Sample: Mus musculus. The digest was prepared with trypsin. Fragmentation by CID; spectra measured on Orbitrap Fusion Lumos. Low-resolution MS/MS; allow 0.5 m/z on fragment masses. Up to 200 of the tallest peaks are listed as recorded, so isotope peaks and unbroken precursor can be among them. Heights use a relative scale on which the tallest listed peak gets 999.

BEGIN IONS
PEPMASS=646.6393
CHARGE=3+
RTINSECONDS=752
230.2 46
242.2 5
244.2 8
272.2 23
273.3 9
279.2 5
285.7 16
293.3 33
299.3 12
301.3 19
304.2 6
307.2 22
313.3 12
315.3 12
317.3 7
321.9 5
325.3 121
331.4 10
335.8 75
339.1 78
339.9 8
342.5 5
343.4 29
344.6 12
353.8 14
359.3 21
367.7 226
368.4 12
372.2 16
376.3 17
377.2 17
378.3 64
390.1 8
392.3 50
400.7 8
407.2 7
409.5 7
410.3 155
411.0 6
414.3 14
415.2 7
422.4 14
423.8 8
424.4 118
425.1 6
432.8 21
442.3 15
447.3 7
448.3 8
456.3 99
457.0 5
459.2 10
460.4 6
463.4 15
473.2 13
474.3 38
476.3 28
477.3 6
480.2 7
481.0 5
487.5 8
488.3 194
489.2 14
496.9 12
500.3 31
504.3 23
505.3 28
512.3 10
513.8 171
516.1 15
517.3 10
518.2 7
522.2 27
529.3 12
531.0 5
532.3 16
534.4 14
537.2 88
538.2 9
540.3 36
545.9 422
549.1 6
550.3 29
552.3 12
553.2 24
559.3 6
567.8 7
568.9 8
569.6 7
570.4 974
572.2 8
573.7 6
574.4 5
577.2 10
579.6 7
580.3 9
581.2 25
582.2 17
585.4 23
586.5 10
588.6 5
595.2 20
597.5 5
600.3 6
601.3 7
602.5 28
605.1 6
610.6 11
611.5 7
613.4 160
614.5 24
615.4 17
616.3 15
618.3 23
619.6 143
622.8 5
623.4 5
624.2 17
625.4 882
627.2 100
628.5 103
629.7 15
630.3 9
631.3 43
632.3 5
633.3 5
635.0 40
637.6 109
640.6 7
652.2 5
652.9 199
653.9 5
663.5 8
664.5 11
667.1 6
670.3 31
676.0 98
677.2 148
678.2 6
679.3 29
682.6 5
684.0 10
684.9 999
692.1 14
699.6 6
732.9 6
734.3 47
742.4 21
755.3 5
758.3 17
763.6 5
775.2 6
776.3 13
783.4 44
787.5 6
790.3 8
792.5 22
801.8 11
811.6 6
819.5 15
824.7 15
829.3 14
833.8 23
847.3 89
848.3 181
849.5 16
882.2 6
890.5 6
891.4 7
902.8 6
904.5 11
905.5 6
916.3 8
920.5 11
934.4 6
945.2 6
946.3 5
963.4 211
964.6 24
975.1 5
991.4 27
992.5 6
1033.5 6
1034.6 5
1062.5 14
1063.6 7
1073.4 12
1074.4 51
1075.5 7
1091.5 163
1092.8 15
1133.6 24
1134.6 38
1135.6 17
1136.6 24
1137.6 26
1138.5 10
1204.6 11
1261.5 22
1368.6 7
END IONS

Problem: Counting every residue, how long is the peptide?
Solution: A total of 14 residues.

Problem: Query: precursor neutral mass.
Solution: The value is 1936.896 Da, the product of (m/z − 1.00728) and 3.

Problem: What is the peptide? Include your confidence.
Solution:
1. (+229.16)-M(+15.99)YHGIQDYDPNSPR 99%

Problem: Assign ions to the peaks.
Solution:
272.2	y2
359.3	y3
570.4	y5
848.3	y7
963.4	y8
1091.5	y9
1261.5	y11
631.3	y11^2
540.3	b2
677.2	b3
339.1	b3^2
734.3	b4
367.7	b4^2
847.3	b5
424.4	b5^2
488.3	b6^2
545.9	b7^2
627.2	b8^2
684.9	b9^2
833.8	b12^2
553.2	y5-NH3
1074.4	y9-NH3
522.2	b2-H2O
676.0	b9-H2O^2
678.2	b3 iso1
849.5	y7 iso1
1075.5	y9-NH3 iso1

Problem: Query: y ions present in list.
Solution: y2, y3, y5, y7, y8, y9 and y11.

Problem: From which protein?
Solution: Phytanoyl-CoA dioxygenase, peroxisomal (Phyh, O35386), residues 232 to 245.